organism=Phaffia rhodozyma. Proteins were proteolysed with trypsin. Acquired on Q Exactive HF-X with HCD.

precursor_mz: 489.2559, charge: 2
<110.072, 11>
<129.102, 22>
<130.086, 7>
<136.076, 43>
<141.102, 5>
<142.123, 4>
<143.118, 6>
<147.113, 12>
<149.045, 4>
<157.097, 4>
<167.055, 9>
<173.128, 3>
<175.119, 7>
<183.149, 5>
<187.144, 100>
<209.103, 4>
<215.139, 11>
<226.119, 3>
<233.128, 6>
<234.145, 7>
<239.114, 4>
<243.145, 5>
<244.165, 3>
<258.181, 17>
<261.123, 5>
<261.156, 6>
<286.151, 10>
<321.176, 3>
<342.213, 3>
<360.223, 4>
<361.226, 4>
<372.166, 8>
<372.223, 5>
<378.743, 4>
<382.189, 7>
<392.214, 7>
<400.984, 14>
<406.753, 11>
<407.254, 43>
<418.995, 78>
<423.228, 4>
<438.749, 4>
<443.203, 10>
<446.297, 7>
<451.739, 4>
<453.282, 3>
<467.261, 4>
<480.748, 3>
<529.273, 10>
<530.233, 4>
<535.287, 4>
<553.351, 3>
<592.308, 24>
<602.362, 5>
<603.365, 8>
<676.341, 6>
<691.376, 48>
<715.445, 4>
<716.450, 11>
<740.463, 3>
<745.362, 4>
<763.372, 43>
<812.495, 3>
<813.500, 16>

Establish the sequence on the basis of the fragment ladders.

The neutral mass of the precursor (m/z 489.2559, 2+) is 976.497 Da.

We read the y series from the C-terminus, starting from water plus a proton (19.018):
y1 147.113: +128.095 = K
y2 234.145: +87.032 = S
y3 321.176: +87.031 = S
y4 392.214: +71.038 = A
y5 529.273: +137.059 = H
y6 676.341: +147.068 = F
y7 763.372: +87.031 = S
Delta mass, final y ion to intact peptide (MH+): 214.13 = possibly L/I + T (order not shown)

What the steps support is (214.13 Da)SFHASSK; they leave the rest open.

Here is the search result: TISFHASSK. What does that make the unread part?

214.13: TI, 214.132 by calculation
Whole peptide: calculated 976.498 Da, measured 976.497.

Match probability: 99%
Annotated peaks: 110.072 = H immonium, 129.102 = y1-H2O, 130.086 = y1-NH3, 147.113 = y1, 187.144 = a2, 215.139 = b2, 234.145 = y2, 321.176 = y3, 372.166 = SFH internal, 382.189 = y7++, 392.214 = y4, 443.203 = SFHA internal, 529.273 = y5, 676.341 = y6, 745.362 = y7-H2O, 763.372 = y7